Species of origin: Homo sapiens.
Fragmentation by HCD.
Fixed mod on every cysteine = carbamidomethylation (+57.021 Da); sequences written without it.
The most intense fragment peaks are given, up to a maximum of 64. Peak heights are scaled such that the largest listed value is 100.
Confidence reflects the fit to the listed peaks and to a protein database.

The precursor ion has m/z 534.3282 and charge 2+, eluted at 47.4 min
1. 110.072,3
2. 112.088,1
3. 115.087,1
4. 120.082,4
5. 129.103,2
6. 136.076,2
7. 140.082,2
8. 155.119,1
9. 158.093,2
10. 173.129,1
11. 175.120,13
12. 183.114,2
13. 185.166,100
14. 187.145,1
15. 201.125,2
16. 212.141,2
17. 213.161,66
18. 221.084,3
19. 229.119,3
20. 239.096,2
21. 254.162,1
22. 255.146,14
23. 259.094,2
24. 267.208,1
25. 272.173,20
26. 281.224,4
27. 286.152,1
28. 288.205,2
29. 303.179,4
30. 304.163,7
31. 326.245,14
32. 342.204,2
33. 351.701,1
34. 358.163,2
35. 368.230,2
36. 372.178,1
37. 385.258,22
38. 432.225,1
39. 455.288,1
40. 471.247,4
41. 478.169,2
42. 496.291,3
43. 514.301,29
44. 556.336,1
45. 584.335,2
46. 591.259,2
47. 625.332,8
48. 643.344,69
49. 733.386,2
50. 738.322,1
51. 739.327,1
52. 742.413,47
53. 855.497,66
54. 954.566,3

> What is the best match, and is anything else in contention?
LVLVEEIPR
Posterior probability: 99%

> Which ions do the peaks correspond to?
175.120 = y_1, 272.173 = y_2, 385.258 = y_3, 514.301 = y_4, 643.344 = y_5, 742.413 = y_6, 855.497 = y_7, 954.566 = y_8, 213.161 = b_2, 326.245 = b_3, 158.093 = y_1-NH3, 254.162 = y_2-H2O, 255.146 = y_2-NH3, 368.230 = y_3-NH3, 496.291 = y_4-H2O, 625.332 = y_5-H2O, 185.166 = a_2, 201.125 = internal-VE-CO, 229.119 = internal-VE, 259.094 = internal-EE, 342.204 = internal-LVE, 358.163 = internal-VEE, 372.178 = internal-EEI, 471.247 = internal-LVEE, 112.088 = immonium R-NH3

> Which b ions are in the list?
b2 and b3.

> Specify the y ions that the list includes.
y1, y2, y3, y4, y5, y6, y7 and y8.

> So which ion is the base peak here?
It is a_2 at m/z 185.166: the first 2 residues (LV), charge 1+, minus CO.